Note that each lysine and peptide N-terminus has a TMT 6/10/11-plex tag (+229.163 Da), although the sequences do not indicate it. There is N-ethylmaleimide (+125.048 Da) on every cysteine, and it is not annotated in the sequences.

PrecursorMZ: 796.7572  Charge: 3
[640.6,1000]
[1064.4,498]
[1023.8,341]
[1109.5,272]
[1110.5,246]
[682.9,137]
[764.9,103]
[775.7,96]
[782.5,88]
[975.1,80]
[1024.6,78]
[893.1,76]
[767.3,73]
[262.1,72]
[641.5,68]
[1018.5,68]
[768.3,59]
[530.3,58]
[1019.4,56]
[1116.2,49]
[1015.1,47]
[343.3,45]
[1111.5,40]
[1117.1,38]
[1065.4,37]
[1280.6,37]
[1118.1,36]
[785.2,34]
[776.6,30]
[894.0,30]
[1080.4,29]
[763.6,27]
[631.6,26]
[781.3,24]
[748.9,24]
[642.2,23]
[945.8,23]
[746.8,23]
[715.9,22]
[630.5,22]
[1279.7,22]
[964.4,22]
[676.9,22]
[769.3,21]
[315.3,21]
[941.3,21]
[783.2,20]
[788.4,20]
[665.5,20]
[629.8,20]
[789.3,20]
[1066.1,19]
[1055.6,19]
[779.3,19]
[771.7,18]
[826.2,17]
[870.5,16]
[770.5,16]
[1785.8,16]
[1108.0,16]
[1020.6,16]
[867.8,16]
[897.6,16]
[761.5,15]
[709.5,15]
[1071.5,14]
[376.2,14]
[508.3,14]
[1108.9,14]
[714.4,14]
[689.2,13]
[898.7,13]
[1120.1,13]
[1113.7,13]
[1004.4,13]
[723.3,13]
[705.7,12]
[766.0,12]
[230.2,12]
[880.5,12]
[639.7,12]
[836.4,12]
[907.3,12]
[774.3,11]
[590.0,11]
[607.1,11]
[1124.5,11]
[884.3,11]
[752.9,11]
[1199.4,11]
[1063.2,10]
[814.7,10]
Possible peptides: {"LPPATSTPDPSKTEMDSR": 0.99}
Calculated monoisotopic mass: 2387.2408 Da; Mass error: +3.7 ppm; Bonds covered: 5 of 17; Protein's organism: Mus musculus
Explained peaks:
y2	262.1
a1	315.3
b1	343.3
y9++	640.6
y17+++	682.9
b14++	941.3
y16++	975.1
y17++	1023.8
b16++	1064.4
b9	1109.5
y9	1279.7

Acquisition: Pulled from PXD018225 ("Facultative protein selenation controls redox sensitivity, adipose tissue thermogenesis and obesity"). Sample organism: Mus musculus. Proteins were proteolysed with trypsin. Instrument: LTQ Orbitrap Velos (fragmentation by CID). Expect fragment mass errors of up to 0.5 m/z.